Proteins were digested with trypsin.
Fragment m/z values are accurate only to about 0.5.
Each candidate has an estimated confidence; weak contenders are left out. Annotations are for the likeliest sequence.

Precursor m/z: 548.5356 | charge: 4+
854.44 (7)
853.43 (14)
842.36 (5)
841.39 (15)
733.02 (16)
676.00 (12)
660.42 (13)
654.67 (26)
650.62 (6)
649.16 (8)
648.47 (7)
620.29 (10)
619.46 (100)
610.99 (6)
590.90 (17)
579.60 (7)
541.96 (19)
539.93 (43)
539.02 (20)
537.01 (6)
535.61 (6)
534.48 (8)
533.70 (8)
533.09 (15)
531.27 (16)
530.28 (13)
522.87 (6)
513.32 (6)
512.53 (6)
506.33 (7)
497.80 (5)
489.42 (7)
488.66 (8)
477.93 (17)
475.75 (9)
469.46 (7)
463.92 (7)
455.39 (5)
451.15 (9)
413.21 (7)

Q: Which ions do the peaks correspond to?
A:
- y12^3+, 451.15
- b4, 455.39
- b10^2+, 506.33
- y10^2+, 590.90
- y11^2+, 619.46
- y12^2+ or b13-18^2+, 676.00
- y13^2+, 733.02
- b8, 841.39
- b8 isotope, 842.36

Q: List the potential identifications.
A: IVEINGTNIGNENHQQVVGR, probability 0.99

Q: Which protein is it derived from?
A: PDZ domain-containing protein (A0A8W8MQE5), residues 55 to 74; it is shared, with other genes numbering 1.

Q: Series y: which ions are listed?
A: y10, y11, y12 and y13.

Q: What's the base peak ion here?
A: Peak m/z 619.46 -> y11^2+: the last 11 residues (GNENHQQVVGR), charge 2+.